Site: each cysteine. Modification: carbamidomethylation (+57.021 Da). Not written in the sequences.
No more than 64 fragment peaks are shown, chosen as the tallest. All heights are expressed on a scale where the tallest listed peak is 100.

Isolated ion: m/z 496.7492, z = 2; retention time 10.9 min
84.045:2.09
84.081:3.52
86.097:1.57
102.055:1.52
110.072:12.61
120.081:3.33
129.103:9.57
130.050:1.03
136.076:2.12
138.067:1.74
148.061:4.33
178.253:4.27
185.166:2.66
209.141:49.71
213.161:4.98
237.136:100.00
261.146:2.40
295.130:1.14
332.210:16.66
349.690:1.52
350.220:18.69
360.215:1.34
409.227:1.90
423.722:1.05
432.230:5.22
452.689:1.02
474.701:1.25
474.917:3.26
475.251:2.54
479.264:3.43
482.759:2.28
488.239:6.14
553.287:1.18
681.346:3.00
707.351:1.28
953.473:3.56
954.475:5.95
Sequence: RERQQFE
Conf.: 90%
Other candidates: none close
Modified residues: none
Elemental formula: C41H65N15O14
Calculated monoisotopic mass: 991.4835 Da
Error: +0.3 ppm
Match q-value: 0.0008
Protein: Translation machinery-associated protein 16 (TMA16, Q96EY4)
Position in protein: 119-125
Peak assignments: E-H2O immonium = 84.045 | E immonium = 102.055 | F immonium = 120.081 | y1-H2O = 130.050 | y1 = 148.061 | y2 = 295.130 | b5^2 = 349.690 | precursor-NH3^2 = 488.239 | b4-NH3 = 553.287 | b5-NH3 = 681.346 | y5 = 707.351

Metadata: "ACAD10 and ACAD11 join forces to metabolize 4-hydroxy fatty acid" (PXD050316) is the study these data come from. This sample is of Homo sapiens origin. Recorded for this sample: material: cell lysate affinity pull-down; extract: anti-HA pull-down. Cleaved with Glu-C. Instrument used: Orbitrap Fusion Lumos. Fragmentation used: HCD.